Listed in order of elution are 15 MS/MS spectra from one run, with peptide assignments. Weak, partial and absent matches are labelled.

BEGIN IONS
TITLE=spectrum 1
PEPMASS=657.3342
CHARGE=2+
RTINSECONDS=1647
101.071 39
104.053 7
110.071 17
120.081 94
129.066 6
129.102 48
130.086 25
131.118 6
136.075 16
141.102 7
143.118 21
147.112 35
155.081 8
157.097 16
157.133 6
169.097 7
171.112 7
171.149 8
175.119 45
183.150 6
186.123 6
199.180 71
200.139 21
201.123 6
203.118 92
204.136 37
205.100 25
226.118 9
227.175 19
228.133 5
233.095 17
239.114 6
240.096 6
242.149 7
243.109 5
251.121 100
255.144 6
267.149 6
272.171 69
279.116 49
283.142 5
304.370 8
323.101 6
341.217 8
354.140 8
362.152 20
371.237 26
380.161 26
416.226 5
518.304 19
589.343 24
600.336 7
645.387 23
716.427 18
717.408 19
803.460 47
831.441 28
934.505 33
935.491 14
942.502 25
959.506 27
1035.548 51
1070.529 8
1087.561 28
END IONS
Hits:
  FMTMSAGKLE(me)GK, probability 50%
  FMTMSAGK(me)LEGK, probability 35%
These differ only in where the modification sits.
Peak assignments (first sequence): 104.053 -> immonium M, 120.081 -> immonium F, 129.102 -> y_1-H2O, 130.086 -> y_1-NH3, 147.112 -> y_1, 186.123 -> y_2-H2O, 204.136 -> y_2, 251.121 -> a_2, 279.116 -> b_2, 362.152 -> b_3-H2O, 380.161 -> b_3, 645.387 -> y_6, 716.427 -> y_7, 803.460 -> y_8, 934.505 -> y_9, 1035.548 -> y_10

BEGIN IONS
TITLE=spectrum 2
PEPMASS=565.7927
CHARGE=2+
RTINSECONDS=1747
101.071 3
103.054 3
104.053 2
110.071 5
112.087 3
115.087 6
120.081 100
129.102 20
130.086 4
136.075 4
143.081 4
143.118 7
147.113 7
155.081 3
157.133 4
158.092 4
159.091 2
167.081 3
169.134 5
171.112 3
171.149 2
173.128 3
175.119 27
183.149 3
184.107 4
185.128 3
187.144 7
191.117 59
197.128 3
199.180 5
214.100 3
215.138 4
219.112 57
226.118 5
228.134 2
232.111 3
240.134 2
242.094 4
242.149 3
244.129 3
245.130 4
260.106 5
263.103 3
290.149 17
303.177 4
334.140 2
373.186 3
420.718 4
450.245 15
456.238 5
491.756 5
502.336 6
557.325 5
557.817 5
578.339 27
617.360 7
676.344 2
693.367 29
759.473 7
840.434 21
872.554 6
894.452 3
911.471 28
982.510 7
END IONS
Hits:
  FAAFDKFQR as its M+1 isotope, probability 99%
Theoretical neutral mass: 1128.5716 Da
Share of listed intensity explained: 72%
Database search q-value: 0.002
Peak assignments: 101.071 -> immonium Q, 112.087 -> immonium R-NH3, 115.087 -> internal AA-CO, 120.081 -> immonium F, 143.081 -> internal AA, 158.092 -> y_1-NH3, 175.119 -> y_1, 191.117 -> a_2, 219.112 -> b_2, 244.129 -> internal DK, 263.103 -> internal FD, 290.149 -> b_3, 303.177 -> y_2, 334.140 -> internal AFD, 420.718 -> y_6++, 450.245 -> y_3, 456.238 -> y_7++, 491.756 -> y_8++, 578.339 -> y_4, 676.344 -> y_5-NH3, 693.367 -> y_5, 840.434 -> y_6, 894.452 -> y_7-NH3, 911.471 -> y_7, 982.510 -> y_8

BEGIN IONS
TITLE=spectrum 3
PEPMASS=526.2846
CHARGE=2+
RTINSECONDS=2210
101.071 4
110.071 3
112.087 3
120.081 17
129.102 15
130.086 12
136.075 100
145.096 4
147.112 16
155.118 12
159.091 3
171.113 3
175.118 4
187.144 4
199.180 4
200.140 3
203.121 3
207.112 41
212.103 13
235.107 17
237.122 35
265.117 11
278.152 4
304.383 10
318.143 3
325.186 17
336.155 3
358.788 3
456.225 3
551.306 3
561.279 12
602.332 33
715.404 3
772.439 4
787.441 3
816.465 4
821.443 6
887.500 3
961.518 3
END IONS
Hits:
  YATLPNLMK as its M+1 isotope, probability 99%
Theoretical neutral mass: 1049.5580 Da
Share of listed intensity explained: 64%
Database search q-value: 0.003
Peak assignments: 129.102 -> y_1-H2O, 130.086 -> y_1-NH3, 136.075 -> immonium Y, 147.112 -> y_1, 207.112 -> a_2, 212.103 -> internal PN, 235.107 -> b_2, 278.152 -> y_2, 318.143 -> b_3-H2O, 325.186 -> internal LPN, 336.155 -> b_3, 456.225 -> internal PNLM, 602.332 -> y_5, 816.465 -> y_7, 887.500 -> y_8

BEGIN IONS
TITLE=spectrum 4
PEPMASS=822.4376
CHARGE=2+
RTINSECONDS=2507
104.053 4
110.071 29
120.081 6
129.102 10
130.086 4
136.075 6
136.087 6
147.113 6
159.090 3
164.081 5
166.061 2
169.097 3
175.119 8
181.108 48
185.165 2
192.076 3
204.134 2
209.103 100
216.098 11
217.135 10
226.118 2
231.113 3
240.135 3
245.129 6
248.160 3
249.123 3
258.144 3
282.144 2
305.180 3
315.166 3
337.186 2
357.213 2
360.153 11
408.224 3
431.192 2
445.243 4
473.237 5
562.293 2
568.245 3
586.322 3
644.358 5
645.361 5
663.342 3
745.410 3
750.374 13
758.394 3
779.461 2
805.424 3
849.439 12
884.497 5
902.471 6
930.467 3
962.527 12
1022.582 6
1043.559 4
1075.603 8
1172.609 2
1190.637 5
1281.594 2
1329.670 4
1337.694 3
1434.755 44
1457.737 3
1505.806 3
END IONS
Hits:
  HAPFDILVSTATGGTR as its M+1 isotope, probability 99%
Theoretical neutral mass: 1641.8475 Da
Share of listed intensity explained: 71%
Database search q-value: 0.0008
Peak assignments: 110.071 -> immonium H, 120.081 -> immonium F, 169.097 -> internal AP, 175.119 -> y_1, 181.108 -> a_2, 209.103 -> b_2, 216.098 -> internal TGG, 217.135 -> internal PF-CO, 245.129 -> internal PF, 360.153 -> internal PFD, 431.192 -> internal APFD, 473.237 -> internal PFDI, 562.293 -> y_6, 568.245 -> b_5, 586.322 -> internal PFDIL, 663.342 -> y_7, 750.374 -> y_8, 849.439 -> y_9, 962.527 -> y_10, 1075.603 -> y_11, 1172.609 -> y_12-H2O, 1190.637 -> y_12, 1337.694 -> y_13, 1434.755 -> y_14, 1505.806 -> y_15

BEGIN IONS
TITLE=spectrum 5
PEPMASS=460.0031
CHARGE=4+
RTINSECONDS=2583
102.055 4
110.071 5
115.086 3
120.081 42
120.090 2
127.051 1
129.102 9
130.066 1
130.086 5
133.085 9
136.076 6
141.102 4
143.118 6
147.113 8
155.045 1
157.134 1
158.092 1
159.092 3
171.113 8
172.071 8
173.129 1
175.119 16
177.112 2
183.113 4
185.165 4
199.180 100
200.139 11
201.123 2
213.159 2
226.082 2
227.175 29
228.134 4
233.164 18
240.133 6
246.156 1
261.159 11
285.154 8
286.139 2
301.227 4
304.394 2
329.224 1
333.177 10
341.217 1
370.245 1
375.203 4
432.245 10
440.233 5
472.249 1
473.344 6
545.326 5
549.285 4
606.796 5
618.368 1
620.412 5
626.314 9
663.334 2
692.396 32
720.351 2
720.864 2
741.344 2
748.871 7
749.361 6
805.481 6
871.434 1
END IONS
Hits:
  LILGNIDSLRDWGHAR as its M+1 isotope, probability 98%
Theoretical neutral mass: 1834.9802 Da
Share of listed intensity explained: 41%
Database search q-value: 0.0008
Peak assignments: 110.071 -> immonium H, 158.092 -> y_1-NH3, 159.092 -> immonium W, 175.119 -> y_1, 199.180 -> a_2, 227.175 -> b_2, 246.156 -> y_2, 285.154 -> internal LGN, 440.233 -> y_4, 472.249 -> internal DSLR, 549.285 -> y_9++, 606.796 -> y_10++, 626.314 -> y_5, 663.334 -> y_11++, 720.351 -> y_12++, 741.344 -> y_6, 748.871 -> y_13++

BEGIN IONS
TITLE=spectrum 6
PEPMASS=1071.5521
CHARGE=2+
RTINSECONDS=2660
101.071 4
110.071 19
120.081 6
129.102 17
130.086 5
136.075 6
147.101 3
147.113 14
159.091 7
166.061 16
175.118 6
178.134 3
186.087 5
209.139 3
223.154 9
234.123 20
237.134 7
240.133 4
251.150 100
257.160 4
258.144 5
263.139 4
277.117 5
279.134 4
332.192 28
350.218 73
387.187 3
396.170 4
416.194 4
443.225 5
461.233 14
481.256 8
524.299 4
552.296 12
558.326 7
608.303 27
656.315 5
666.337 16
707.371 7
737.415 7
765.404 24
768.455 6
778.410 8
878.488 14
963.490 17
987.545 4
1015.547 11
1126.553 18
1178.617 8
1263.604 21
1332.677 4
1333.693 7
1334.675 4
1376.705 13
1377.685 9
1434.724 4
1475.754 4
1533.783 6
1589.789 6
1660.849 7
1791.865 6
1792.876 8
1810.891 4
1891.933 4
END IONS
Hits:
  LHVMANVLHYGQAVFEGQK as its M+1 isotope, probability 99%
Theoretical neutral mass: 2140.0888 Da
Share of listed intensity explained: 82%
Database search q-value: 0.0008
Peak assignments: 101.071 -> immonium Q, 110.071 -> immonium H, 120.081 -> immonium F, 129.102 -> y_1-H2O, 130.086 -> y_1-NH3, 136.075 -> immonium Y, 147.113 -> y_1, 186.087 -> internal AN, 209.139 -> internal HV-CO, 223.154 -> a_2, 237.134 -> internal HV, 251.150 -> b_2, 257.160 -> y_2-H2O, 258.144 -> y_2-NH3, 277.117 -> internal FE, 332.192 -> y_3, 350.218 -> b_3, 416.194 -> internal VMAN, 443.225 -> y_4-H2O, 461.233 -> y_4, 481.256 -> b_4, 524.299 -> a_5, 552.296 -> b_5, 608.303 -> y_5, 666.337 -> b_6, 707.371 -> y_6, 737.415 -> a_7, 765.404 -> b_7, 778.410 -> y_7, 878.488 -> b_8, 963.490 -> y_9, 1015.547 -> b_9, 1126.553 -> y_10, 1178.617 -> b_10, 1263.604 -> y_11, 1376.705 -> y_12, 1434.724 -> b_13, 1475.754 -> y_13, 1533.783 -> b_14, 1589.789 -> y_14, 1660.849 -> y_15, 1791.865 -> y_16, 1792.876 -> b_16-NH3

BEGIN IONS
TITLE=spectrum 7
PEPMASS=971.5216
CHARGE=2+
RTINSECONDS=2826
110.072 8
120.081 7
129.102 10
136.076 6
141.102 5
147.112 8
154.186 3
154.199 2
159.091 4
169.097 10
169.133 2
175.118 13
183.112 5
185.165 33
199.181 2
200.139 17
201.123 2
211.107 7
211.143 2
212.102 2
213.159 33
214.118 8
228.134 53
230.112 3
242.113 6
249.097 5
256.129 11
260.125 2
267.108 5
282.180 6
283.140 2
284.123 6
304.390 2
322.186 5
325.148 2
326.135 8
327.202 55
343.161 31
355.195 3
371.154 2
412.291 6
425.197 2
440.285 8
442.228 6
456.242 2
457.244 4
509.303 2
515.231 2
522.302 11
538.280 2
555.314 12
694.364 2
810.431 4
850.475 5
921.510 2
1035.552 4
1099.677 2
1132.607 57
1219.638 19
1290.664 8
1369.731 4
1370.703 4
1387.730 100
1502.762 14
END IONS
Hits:
  LVNLDPASPNANTISLFR, probability 99%
Theoretical neutral mass: 1941.0320 Da
Share of listed intensity explained: 83%
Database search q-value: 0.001
Peak assignments: 120.081 -> immonium F, 141.102 -> internal PA-CO, 169.097 -> internal PA, 175.118 -> y_1, 183.112 -> internal IS-H2O, 185.165 -> a_2, 200.139 -> internal NL-CO, 201.123 -> internal IS, 212.102 -> internal PN, 213.159 -> b_2, 214.118 -> internal VN, 228.134 -> internal NL, 256.129 -> internal PAS, 283.140 -> internal PNA, 284.123 -> internal DPA, 322.186 -> y_2, 327.202 -> b_3, 343.161 -> internal NLD, 371.154 -> internal DPAS, 412.291 -> a_4, 440.285 -> b_4, 442.228 -> internal VNLD, 522.302 -> y_4, 538.280 -> b_5-NH3, 555.314 -> b_5, 694.364 -> y_13++, 810.431 -> b_8, 850.475 -> y_7, 921.510 -> y_8, 1035.552 -> y_9, 1132.607 -> y_10, 1219.638 -> y_11, 1290.664 -> y_12, 1370.703 -> y_13-NH3, 1387.730 -> y_13, 1502.762 -> y_14

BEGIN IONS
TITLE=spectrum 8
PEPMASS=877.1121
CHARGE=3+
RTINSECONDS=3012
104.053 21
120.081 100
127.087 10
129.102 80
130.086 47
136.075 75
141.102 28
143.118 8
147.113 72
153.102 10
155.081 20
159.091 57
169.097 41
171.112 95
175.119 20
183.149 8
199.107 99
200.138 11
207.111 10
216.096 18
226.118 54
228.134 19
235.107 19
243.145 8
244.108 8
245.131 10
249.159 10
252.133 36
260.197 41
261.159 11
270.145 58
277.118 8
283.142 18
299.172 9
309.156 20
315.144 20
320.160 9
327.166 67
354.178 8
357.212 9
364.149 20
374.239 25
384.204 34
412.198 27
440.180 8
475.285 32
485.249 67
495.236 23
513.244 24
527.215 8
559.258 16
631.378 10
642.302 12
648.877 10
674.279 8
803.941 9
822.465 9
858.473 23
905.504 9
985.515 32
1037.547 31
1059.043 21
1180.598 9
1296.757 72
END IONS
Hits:
  TPAGWFSFEYFPPKTAE(me)GVENLK, probability 10%
  TPAGWFSFEYFPPKTAEGVE(me)NLK, probability 10%
  TPAGWFSFE(me)YFPPKTAEGVENLK, probability 10%
  TPAGWFSFEYFPPK(me)TAEGVENLK, probability 5%
  something unlisted, probability 65%
These differ only in where the modification sits.
Peak assignments (first sequence): 120.081 -> immonium F, 129.102 -> y_1-H2O, 130.086 -> y_1-NH3, 136.075 -> immonium Y, 141.102 -> internal PA-CO, 147.113 -> y_1, 159.091 -> immonium W, 169.097 -> internal PA, 171.112 -> a_2, 199.107 -> b_2, 200.138 -> internal NL-CO, 207.111 -> internal FS-CO, 226.118 -> internal PAG, 228.134 -> internal NL, 235.107 -> internal FS, 244.108 -> internal GW, 245.131 -> internal FP, 252.133 -> b_3-H2O, 260.197 -> y_2, 270.145 -> b_3, 277.118 -> internal FE, 299.172 -> a_4, 309.156 -> b_4-H2O, 315.144 -> internal AGW, 327.166 -> b_4, 357.212 -> y_3-NH3, 364.149 -> internal SFE, 374.239 -> y_3, 412.198 -> internal PAGW, 440.180 -> internal FEY, 485.249 -> a_5, 495.236 -> b_5-H2O, 513.244 -> b_5, 527.215 -> internal SFEY, 642.302 -> b_6-H2O, 1059.043 -> y_18++, 1180.598 -> y_20++

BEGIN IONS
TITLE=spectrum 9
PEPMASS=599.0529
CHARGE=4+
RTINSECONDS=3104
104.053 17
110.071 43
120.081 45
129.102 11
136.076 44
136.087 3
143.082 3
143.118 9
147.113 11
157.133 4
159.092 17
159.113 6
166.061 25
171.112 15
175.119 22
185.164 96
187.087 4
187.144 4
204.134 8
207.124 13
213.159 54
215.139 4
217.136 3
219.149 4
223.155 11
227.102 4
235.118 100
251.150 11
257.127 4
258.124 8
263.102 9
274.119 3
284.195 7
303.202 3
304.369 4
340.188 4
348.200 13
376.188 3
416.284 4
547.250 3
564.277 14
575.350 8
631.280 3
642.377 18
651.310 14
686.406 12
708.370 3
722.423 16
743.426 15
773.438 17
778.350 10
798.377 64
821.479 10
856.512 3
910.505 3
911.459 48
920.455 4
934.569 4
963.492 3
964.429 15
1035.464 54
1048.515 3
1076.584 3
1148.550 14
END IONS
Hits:
  VLAWFFRPDDPHIFSPYER as its M+1 isotope, probability 99%
Theoretical neutral mass: 2391.1800 Da
Share of listed intensity explained: 62%
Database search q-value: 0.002
Peak assignments: 110.071 -> immonium H, 120.081 -> immonium F, 136.076 -> immonium Y, 159.092 -> immonium W, 175.119 -> y_1, 185.164 -> a_2, 207.124 -> internal PH-CO, 213.159 -> b_2, 223.155 -> internal HI-CO, 235.118 -> internal PH, 251.150 -> internal HI, 258.124 -> internal AW, 284.195 -> b_3, 348.200 -> internal PHI, 547.250 -> y_4-NH3, 564.277 -> y_4, 651.310 -> y_5, 798.377 -> y_6, 911.459 -> y_7, 963.492 -> b_16++, 1048.515 -> y_8

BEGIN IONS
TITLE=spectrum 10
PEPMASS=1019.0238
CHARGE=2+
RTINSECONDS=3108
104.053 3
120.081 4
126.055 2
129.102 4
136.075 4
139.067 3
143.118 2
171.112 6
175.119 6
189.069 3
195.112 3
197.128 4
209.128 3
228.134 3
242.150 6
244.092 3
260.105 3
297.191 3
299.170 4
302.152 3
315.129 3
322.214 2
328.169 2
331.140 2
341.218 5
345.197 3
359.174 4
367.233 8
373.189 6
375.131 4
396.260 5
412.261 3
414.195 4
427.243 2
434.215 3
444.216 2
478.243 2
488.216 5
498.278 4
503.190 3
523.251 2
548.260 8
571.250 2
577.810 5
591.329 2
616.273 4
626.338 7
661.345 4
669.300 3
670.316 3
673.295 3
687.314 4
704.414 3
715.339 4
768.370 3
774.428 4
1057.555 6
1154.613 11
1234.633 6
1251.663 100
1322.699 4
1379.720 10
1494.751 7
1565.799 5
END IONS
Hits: no confident match

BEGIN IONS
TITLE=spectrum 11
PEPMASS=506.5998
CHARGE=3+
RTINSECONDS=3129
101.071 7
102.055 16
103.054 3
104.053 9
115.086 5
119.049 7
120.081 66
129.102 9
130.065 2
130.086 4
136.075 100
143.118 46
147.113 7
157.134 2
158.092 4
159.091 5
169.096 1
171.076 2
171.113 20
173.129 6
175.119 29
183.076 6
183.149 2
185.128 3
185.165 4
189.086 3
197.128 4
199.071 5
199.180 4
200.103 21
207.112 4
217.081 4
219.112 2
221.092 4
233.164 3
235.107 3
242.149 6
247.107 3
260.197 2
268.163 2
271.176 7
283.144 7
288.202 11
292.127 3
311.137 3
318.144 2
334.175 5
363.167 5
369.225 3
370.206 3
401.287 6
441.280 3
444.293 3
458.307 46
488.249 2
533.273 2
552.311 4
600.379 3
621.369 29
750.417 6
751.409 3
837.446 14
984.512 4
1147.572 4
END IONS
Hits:
  GLAQYFSEYGLIR as its M+1 isotope, probability 99%
Theoretical neutral mass: 1515.7722 Da
Share of listed intensity explained: 82%
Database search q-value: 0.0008
Peak assignments: 101.071 -> immonium Q, 102.055 -> immonium E, 120.081 -> immonium F, 136.075 -> immonium Y, 143.118 -> a_2, 157.134 -> internal LA-CO, 158.092 -> y_1-NH3, 171.113 -> b_2, 175.119 -> y_1, 185.128 -> internal LA, 189.086 -> internal SE-CO, 199.071 -> internal SE-H2O, 200.103 -> internal AQ, 207.112 -> internal FS-CO, 217.081 -> internal SE, 221.092 -> internal YG, 235.107 -> internal FS, 242.149 -> b_3, 271.176 -> y_2-NH3, 283.144 -> internal YF-CO, 288.202 -> y_2, 292.127 -> internal QY, 311.137 -> internal YF, 334.175 -> internal YGL, 363.167 -> internal AQY, 370.206 -> b_4, 401.287 -> y_3, 441.280 -> y_4-NH3, 458.307 -> y_4, 533.273 -> b_5, 621.369 -> y_5, 750.417 -> y_6, 837.446 -> y_7, 984.512 -> y_8, 1147.572 -> y_9

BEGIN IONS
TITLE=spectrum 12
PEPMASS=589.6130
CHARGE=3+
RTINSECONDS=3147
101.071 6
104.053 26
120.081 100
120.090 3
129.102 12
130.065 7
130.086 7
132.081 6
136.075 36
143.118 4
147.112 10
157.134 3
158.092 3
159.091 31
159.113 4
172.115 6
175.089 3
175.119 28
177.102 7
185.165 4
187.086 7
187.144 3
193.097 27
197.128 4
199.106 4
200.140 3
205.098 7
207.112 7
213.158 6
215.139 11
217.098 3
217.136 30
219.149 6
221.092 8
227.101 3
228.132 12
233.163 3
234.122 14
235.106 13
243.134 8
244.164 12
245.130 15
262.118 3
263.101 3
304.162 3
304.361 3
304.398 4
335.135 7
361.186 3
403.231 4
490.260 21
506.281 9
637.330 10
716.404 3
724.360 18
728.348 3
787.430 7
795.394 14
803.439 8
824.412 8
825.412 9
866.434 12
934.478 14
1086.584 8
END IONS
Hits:
  GYNFVSTMAASFSVER as its M+1 isotope, probability 99%
Theoretical neutral mass: 1764.8141 Da
Share of listed intensity explained: 53%
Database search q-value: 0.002
Peak assignments: 104.053 -> immonium M, 120.081 -> immonium F, 136.075 -> immonium Y, 158.092 -> y_1-NH3, 175.119 -> y_1, 193.097 -> a_2, 207.112 -> internal SF-CO, 217.098 -> internal SF-H2O, 221.092 -> b_2, 234.122 -> internal NF-CO, 235.106 -> internal SF, 262.118 -> internal NF, 304.162 -> y_2, 335.135 -> b_3, 361.186 -> internal NFV, 403.231 -> y_3, 490.260 -> y_4, 637.330 -> y_5, 724.360 -> y_6, 795.394 -> y_7, 866.434 -> y_8

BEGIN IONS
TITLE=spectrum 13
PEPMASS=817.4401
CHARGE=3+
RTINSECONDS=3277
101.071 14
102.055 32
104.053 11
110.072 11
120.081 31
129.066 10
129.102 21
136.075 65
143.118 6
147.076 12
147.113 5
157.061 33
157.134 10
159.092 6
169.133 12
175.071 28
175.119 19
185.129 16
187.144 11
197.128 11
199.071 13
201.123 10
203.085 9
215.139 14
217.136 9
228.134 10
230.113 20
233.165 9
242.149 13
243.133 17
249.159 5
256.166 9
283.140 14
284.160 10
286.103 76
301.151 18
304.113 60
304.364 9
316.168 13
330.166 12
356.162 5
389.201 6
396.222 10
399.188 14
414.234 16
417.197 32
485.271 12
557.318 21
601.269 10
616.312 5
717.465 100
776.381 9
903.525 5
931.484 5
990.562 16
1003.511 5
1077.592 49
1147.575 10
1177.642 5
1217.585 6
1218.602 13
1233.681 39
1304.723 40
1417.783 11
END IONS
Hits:
  SSELMALATQIAGVSSADPFVKVK as its M+1 isotope, probability 90%
Theoretical neutral mass: 2448.2934 Da
Share of listed intensity explained: 72%
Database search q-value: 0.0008
Peak assignments: 101.071 -> immonium Q, 102.055 -> immonium E, 104.053 -> immonium M, 120.081 -> immonium F, 129.066 -> internal AG, 129.102 -> y_1-H2O, 147.076 -> a_2, 147.113 -> y_1, 157.061 -> b_2-H2O, 157.134 -> internal AL-CO, 175.071 -> b_2, 185.129 -> internal AL, 203.085 -> internal MA, 215.139 -> internal EL-CO, 228.134 -> internal AGV, 230.113 -> internal TQ, 242.149 -> internal QI, 243.133 -> internal EL, 256.166 -> internal ALA, 283.140 -> internal ATQ-H2O, 286.103 -> b_3-H2O, 301.151 -> internal ATQ, 304.113 -> b_3, 316.168 -> internal LMA, 330.166 -> internal SEL, 389.201 -> a_4, 399.188 -> b_4-H2O, 414.234 -> internal LATQ, 417.197 -> b_4, 601.269 -> b_6-H2O, 717.465 -> y_6, 903.525 -> y_8, 990.562 -> y_9, 1077.592 -> y_10, 1233.681 -> y_12, 1304.723 -> y_13

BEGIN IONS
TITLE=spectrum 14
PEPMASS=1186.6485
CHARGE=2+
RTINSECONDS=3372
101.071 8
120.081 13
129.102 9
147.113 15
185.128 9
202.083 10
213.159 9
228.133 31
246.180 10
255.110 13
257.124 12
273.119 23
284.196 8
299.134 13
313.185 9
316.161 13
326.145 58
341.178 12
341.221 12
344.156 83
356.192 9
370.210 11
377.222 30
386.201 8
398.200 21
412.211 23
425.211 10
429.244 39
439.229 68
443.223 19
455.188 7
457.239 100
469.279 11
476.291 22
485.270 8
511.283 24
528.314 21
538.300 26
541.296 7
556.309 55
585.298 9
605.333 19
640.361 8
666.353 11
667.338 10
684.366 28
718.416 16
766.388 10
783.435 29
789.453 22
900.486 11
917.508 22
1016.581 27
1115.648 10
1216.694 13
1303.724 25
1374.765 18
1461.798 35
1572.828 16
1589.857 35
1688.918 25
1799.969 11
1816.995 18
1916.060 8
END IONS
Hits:
  SGGAALVQVQSAGTVVQALE(me)VM(ox)VK, probability 75%
  something unlisted, probability 25%
Peak assignments: 101.071 -> immonium Q, 129.102 -> y_1-H2O, 147.113 -> y_1, 185.128 -> internal AL, 202.083 -> b_3, 213.159 -> internal LV, 228.133 -> internal VQ, 246.180 -> y_2, 255.110 -> b_4-H2O, 257.124 -> internal GGAA, 273.119 -> b_4, 284.196 -> internal ALV, 313.185 -> internal QAL, 316.161 -> a_5, 326.145 -> b_5-H2O, 341.221 -> internal LVQ, 344.156 -> b_5, 356.192 -> internal QVQ, 386.201 -> internal VQSA, 429.244 -> a_6, 439.229 -> b_6-H2O, 443.223 -> internal QVQS, 457.239 -> b_6, 528.314 -> a_7, 538.300 -> b_7-H2O, 556.309 -> b_7, 666.353 -> b_8-H2O, 667.338 -> b_8-NH3, 684.366 -> b_8, 783.435 -> b_9, 900.486 -> y_17-NH3++, 1303.724 -> y_12, 1374.765 -> y_13, 1461.798 -> y_14, 1572.828 -> y_15-NH3, 1589.857 -> y_15, 1688.918 -> y_16, 1799.969 -> y_17-NH3, 1816.995 -> y_17, 1916.060 -> y_18

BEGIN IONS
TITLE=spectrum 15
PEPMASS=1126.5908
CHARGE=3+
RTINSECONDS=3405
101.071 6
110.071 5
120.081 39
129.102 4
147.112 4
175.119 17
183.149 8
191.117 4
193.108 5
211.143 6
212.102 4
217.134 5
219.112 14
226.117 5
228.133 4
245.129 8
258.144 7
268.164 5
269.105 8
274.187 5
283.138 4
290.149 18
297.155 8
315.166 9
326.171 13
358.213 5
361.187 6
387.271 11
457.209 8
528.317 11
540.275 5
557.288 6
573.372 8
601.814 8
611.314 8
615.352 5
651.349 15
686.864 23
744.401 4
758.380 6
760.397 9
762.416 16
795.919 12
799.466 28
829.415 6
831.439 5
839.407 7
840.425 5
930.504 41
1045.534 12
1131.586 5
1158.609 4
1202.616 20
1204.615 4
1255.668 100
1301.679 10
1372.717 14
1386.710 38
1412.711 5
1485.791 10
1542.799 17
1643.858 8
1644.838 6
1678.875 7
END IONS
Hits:
  FPIGISFPAGSGAVAFAAATGVMPLDMPESVLVR as its M+2 isotope, probability 95%
Theoretical neutral mass: 3374.7407 Da
Share of listed intensity explained: 74%
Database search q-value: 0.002
Peak assignments: 120.081 -> immonium F, 175.119 -> y_1, 183.149 -> internal PI-CO, 191.117 -> internal AF-CO, 211.143 -> internal PI, 217.134 -> a_2, 219.112 -> internal AF, 226.117 -> internal PAG, 228.133 -> internal GAV, 245.129 -> b_2, 258.144 -> internal GIS, 268.164 -> internal PIG, 274.187 -> y_2, 290.149 -> internal AFA, 315.166 -> internal SGAV, 326.171 -> internal PLD, 358.213 -> b_3, 361.187 -> internal AFAA, 387.271 -> y_3, 457.209 -> internal MPLD, 528.317 -> b_5, 573.372 -> y_5, 615.352 -> b_6, 744.401 -> b_7-H2O, 762.416 -> b_7, 799.466 -> y_7, 930.504 -> b_9, 1045.534 -> y_9, 1131.586 -> b_12, 1158.609 -> y_10, 1202.616 -> b_13, 1255.668 -> y_11, 1301.679 -> b_14, 1372.717 -> b_15, 1386.710 -> y_12, 1485.791 -> y_13, 1542.799 -> y_14, 1643.858 -> y_15

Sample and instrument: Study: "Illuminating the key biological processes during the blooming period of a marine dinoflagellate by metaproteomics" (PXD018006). Material from Prorocentrum donghaiense was analysed. Conditions of this sample: material: cells (field phytoplankton); setting: coastal sea, dinoflagellate bloom area; extract: tryptic peptides, high-pH reversed-phase fraction. enzyme=trypsin. Fragment spectra were generated by HCD and measured on Q Exactive HF.